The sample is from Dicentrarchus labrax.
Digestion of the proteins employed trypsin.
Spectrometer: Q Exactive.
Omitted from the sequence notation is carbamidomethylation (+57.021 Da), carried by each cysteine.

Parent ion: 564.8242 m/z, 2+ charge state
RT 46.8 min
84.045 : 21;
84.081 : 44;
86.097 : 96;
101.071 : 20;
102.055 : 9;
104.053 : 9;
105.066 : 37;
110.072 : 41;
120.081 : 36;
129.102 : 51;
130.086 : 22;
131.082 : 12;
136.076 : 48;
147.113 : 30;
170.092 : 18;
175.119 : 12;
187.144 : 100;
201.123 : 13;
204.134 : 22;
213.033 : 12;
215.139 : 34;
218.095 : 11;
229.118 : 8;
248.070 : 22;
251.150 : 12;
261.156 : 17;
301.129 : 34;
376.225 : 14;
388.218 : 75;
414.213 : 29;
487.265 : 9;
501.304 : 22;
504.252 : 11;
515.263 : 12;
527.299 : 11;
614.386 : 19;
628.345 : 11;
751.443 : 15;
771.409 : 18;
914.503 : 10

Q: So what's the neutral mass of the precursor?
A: 1127.634 Da, from (m/z − 1.00728) × 2.

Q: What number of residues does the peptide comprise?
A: Residue count: 10.

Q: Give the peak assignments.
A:
- y(1) +K, 147.113
- y(2) +G, 204.134
- y(4) +PS, 388.218
- y(5) +L, 501.304
- y(6) +L, 614.386
- y(7) +H, 751.443
- y(7)++, 376.225
- y(8) +Y, 914.503
- b(2) +TI, 215.139
- b(4) +YH, 515.263
- b(5) +L, 628.345
- y(1)-H2O, 129.102
- y(1)-NH3, 130.086
- a(2), 187.144
- a(4), 487.265
- int(HL), 251.150
- int(YH), 301.129
- int(IYH), 414.213
- int(IYHL), 527.299
- immonium K-NH3, 84.081
- immonium L/I, 86.097
- immonium H, 110.072
- immonium Y, 136.076

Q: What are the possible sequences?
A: TIYHLLPSGK (confidence 0.99)

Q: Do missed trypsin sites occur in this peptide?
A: None.

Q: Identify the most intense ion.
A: The peak at m/z 187.144 is a(2): the first 2 residues (TI), charge 1+, minus CO.

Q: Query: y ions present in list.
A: y1, y2, y4, y5, y6, y7 and y8.

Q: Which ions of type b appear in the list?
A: b2, b4 and b5.